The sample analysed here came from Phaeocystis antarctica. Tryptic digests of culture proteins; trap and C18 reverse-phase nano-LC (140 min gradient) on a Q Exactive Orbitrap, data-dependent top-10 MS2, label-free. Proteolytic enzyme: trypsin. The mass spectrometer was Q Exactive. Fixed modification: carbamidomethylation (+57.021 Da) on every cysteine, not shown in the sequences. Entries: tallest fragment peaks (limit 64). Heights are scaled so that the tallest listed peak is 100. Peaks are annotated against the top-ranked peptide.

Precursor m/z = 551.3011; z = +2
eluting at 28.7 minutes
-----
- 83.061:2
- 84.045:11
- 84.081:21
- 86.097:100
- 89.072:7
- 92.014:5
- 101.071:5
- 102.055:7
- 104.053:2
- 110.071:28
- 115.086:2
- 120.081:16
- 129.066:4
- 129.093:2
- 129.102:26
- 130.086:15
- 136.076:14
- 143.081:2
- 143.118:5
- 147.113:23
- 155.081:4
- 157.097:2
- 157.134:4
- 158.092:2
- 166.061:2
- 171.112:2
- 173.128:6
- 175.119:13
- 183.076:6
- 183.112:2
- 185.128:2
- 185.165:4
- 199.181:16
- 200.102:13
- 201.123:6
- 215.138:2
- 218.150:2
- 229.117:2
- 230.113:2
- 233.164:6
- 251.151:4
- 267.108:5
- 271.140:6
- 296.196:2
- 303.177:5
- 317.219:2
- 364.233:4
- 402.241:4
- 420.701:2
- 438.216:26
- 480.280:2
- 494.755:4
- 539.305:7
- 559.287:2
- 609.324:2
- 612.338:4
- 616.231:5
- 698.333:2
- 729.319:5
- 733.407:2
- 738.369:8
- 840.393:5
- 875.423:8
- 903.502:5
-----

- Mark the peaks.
  - y1, 147.113
- y3, 317.219
- y4, 480.280
- y5, 609.324
- y6, 738.369
- y7, 875.423
- y7^2+, 438.216
- y8^2+, 494.755
- b3, 364.233
- y1-H2O, 129.102
- y1-NH3, 130.086
- a2, 199.181
- GI-CO internal, 143.118
- GI internal, 171.112
- IH internal, 251.151
- HE internal, 267.108
- imm. E-H2O, 84.045
- imm. K-NH3, 84.081
- imm. L/I, 86.097
- imm. E, 102.055
- imm. H, 110.071
- imm. Y, 136.076

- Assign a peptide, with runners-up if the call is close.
  IIHEEYGIK
Match confidence: high, 99%

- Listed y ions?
  y1, y3, y4, y5, y6, y7 and y8.

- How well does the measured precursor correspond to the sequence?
  The m/z calculates to 551.3006, so the error is +0.9 ppm.

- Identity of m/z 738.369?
  The signal at m/z 738.369 corresponds to y6, namely the last 6 residues (EEYGIK), charge 1+.